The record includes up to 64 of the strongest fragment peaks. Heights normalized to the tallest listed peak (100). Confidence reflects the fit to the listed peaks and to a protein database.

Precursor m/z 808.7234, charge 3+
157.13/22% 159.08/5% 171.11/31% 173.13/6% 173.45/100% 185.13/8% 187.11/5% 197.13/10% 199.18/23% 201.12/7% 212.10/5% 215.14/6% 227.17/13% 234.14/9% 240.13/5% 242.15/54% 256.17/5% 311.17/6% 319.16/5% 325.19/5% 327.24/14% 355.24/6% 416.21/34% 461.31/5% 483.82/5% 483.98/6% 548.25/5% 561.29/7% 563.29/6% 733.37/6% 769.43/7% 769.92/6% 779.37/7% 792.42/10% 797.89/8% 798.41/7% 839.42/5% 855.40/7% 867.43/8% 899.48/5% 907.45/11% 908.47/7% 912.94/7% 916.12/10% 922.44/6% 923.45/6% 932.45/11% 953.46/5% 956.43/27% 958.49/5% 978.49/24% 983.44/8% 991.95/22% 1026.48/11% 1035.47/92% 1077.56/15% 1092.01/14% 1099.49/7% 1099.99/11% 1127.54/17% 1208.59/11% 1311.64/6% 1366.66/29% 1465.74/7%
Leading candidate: VAAISASDDEVGTMVADAMEKVSK [99%]
Mass error: -3.1 ppm | Matched intensity: 56% | Bonds covered: 16 of 23 | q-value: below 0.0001 | Neutral mass: 2423.148 Da | Stretches of unproven order: V1-A2, S7-D8, G12-T13, A18-E20, K21-V22, S23-K24
Identified fragments:
1035.47 → y20++
242.15 → b3
171.11 → b2
1366.66 → y13
956.43 → y18++
978.49 → y9
157.13 → AI-CO internal
991.95 → y19++
1127.54 → y22++
1077.56 → y10
327.24 → a4
1092.01 → y21++
907.45 → y8
1208.59 → y11
792.42 → y7
234.14 → y2
185.13 → AI internal
797.89 → y15++
983.44 → y19-NH3++
1465.74 → y14
855.40 → y16++
201.12 → IS internal
733.37 → y14++
355.24 → b4
173.13 → IS-CO internal
461.31 → y4
187.11 → VS internal
256.17 → AAI internal
159.08 → SA internal

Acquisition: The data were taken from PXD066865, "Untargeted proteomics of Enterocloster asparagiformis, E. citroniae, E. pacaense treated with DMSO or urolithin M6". Cleavage enzyme: trypsin. The instrument in this experiment was Orbitrap Fusion.